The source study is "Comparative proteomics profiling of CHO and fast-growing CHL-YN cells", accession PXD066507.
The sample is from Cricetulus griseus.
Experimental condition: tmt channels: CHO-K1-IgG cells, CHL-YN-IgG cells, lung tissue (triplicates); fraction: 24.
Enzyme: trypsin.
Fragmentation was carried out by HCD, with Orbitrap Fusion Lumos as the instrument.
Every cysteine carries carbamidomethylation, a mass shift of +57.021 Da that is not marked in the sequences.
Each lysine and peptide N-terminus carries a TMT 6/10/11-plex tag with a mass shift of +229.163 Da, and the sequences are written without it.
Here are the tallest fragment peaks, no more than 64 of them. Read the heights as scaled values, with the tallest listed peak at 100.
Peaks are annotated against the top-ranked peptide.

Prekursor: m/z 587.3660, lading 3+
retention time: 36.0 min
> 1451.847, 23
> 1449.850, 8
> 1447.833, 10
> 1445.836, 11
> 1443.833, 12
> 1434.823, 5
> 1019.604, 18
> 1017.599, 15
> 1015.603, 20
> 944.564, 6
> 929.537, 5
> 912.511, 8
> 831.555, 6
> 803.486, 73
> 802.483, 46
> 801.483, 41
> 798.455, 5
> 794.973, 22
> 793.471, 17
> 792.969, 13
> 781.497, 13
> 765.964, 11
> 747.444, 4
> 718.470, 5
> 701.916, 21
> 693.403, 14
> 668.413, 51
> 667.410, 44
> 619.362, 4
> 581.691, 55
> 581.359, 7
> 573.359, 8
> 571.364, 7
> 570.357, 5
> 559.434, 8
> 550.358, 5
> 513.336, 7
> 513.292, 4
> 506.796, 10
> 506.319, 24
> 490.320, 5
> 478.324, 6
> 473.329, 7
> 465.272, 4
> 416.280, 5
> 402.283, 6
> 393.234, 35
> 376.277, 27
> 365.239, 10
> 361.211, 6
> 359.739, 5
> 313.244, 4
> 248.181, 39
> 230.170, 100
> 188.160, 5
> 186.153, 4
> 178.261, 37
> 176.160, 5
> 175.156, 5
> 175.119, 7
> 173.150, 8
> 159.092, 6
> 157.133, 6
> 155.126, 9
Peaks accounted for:
376.277  y1 +K
490.320  y2 +N
619.362  y3 +E
929.537  y6 +PGR
465.272  y6(2+)
361.211  b1 +M
718.470  b2 +K
359.739  b2(2+)
831.555  b3 +L
416.280  b3(2+)
571.364  b6(2+) +PGR
912.511  y6-NH3
581.359  parent-H2O(3+)
581.691  parent-NH3(3+)
230.170  whole tag
Top hit: MKLPGRENK
Estimated confidence: 99%
Calculated monoisotopic mass: 1759.0747 Da
Matched intensity: 24%
Bond coverage: 6 of 8
Observed mass: 1759.076 Da